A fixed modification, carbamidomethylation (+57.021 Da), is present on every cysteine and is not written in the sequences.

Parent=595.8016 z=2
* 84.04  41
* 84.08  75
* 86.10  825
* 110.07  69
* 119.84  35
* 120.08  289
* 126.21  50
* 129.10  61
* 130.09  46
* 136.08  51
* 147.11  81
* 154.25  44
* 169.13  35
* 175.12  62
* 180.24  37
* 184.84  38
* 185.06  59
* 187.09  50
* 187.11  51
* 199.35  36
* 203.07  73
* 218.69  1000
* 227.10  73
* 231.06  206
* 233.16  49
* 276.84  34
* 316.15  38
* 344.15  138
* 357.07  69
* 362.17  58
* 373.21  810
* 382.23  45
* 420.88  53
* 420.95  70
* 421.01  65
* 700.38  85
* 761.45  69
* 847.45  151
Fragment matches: 147.11 y1 | 373.21 y3 | 700.38 y6 | 847.45 y7 | 231.06 b2 | 344.15 b3 | 129.10 y1-H2O | 130.09 y1-NH3 | 203.07 a2 | 316.15 a3 | 227.10 int PE | 362.17 int FDV | 84.04 E-H2O immonium | 84.08 K-NH3 immonium | 86.10 L/I immonium | 120.08 F immonium
Best match: DDLFDVIPEK, 99%
Modified residues: none
Theoretical neutral mass: 1189.5867 Da
Mass error: +1.7 ppm
Bond coverage: 5 of 9
Protein: Density-regulated protein homolog (DENR, Q9VX98)
Organism: Drosophila melanogaster
Precursor neutral mass: 1189.589 Da
Order not fixed by the main ion series: D5-I7, P8-E9

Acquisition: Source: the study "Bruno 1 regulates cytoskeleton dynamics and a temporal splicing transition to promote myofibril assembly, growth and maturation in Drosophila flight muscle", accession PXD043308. The analysed material came from Drosophila melanogaster. Sample conditions: material: flight muscle. Peptides were generated by digestion with trypsin. The instrument was Q Exactive HF, and the fragmentation method was HCD.